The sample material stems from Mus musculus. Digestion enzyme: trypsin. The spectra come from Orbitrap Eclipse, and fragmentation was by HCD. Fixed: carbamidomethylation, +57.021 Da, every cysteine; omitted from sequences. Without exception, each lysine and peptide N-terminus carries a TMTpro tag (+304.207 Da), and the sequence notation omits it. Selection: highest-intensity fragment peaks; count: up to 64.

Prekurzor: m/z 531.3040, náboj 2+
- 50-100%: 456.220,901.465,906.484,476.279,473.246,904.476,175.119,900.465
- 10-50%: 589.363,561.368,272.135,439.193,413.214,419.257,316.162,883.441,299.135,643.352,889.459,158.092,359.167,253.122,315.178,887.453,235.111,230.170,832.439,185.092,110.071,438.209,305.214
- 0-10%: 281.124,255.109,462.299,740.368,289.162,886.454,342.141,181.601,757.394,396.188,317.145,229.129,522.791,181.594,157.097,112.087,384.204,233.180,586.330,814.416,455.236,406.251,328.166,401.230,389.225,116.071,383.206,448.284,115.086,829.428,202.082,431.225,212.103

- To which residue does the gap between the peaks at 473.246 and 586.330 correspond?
  The gap comes to 113.084. The residue that fits is leucine or isoleucine (L/I), residue mass 113.084.

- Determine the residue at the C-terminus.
  Residue: arginine (R).

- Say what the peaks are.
  175.119 [y1], 289.162 [y2], 473.246 [y4], 586.330 [y5], 643.352 [y6], 419.257 [b1], 476.279 [b2], 589.363 [b3], 158.092 [y1-NH3], 272.135 [y2-NH3], 359.167 [y3-NH3], 455.236 [y4-H2O], 456.220 [y4-NH3], 448.284 [a2], 561.368 [a3], 522.791 [parent-NH3(2+)], 157.097 [int. PS-CO], 185.092 [int. PS], 202.082 [int. SN], 281.124 [int. PSN-H2O], 299.135 [int. PSN], 112.087 [immonium R-NH3], 305.214 [whole tag]

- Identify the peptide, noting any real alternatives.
  NGIPSNR
Confidence in the match: 99%

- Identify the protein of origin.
  Acyl-protein thioesterase 1 (Lypla1, P97823), residues 106 to 112.